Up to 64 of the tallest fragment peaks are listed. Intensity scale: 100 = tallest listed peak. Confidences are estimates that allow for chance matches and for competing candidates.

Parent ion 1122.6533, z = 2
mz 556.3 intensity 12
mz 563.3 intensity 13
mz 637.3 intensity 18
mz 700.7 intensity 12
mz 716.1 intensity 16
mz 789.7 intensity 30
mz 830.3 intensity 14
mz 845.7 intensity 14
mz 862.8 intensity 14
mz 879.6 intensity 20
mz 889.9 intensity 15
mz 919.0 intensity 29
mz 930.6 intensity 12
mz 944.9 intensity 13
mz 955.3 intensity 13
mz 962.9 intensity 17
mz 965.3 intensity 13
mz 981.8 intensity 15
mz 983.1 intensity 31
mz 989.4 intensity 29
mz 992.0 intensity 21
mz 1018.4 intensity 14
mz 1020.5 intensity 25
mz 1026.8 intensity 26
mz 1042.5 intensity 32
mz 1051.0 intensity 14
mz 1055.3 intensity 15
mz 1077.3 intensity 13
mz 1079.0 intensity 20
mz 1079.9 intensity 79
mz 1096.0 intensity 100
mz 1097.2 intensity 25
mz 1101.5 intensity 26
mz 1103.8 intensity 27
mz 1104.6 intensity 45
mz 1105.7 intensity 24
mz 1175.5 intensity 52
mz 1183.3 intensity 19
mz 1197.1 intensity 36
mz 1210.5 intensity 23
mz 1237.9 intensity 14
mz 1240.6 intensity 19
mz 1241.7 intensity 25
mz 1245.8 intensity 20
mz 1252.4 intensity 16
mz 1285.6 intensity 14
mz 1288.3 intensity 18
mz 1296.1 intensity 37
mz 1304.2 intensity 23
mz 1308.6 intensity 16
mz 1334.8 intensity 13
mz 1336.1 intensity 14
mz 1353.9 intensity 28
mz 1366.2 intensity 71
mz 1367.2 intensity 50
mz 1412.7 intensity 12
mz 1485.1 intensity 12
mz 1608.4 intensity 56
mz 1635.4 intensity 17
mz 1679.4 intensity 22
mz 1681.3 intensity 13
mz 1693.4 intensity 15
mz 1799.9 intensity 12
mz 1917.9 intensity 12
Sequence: GPQPADAELPLLLSAALVSLLR - 70%; or PGQPADAELPLLLSAALVSLLR - 20%
The peaks leave doubt about the order of one residue pair.
Observed mass: 2243.292 Da
Annotation for the leading candidate:
1366.2 → y13
1608.4 → y15
1367.2 → y13 iso1
1679.4 → y16
879.6 → b9
637.3 → b7
981.8 → y19++
862.8 → b9-NH3
700.7 → y6

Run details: Source organism: Selaginella moellendorffii. The sample: run type: fraction series; material: green tissue; extract: native protein extract, size exclusion chromatography; fraction: SEC fraction 05. The digest was prepared with trypsin. MS used: Orbitrap Fusion Lumos. Fragment tolerance: 0.5 m/z.